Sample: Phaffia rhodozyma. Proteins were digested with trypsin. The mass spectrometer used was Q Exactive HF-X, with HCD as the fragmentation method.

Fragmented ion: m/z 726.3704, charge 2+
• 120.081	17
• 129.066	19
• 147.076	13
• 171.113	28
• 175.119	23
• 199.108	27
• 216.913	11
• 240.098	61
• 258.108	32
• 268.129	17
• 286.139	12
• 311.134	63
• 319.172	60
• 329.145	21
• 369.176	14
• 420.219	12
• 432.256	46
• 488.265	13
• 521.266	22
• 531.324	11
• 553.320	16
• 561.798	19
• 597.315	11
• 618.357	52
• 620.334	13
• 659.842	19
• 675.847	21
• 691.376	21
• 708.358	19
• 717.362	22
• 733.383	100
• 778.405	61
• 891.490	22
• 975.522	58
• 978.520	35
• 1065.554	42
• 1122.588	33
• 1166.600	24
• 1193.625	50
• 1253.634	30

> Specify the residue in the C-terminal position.
Arginine (R).

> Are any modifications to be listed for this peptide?
No modification to report.

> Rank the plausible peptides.
TPSTSSLSAVTGTSR
Confidence: 99%

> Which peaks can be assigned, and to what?
y8 = 778.405, y11 = 1065.554, y10 = 978.520, y13 = 1253.634, a2 = 171.113, b2 = 199.108, y12 = 1166.600, y1 = 175.119, y9 = 891.490, parent-H2O²⁺ = 717.362, y5 = 521.266, y7 = 691.376, y14²⁺ = 675.847, b3-H2O = 268.129, b4-H2O = 369.176, y6 = 620.334, y4 = 420.219, b3 = 286.139

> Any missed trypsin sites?
None present.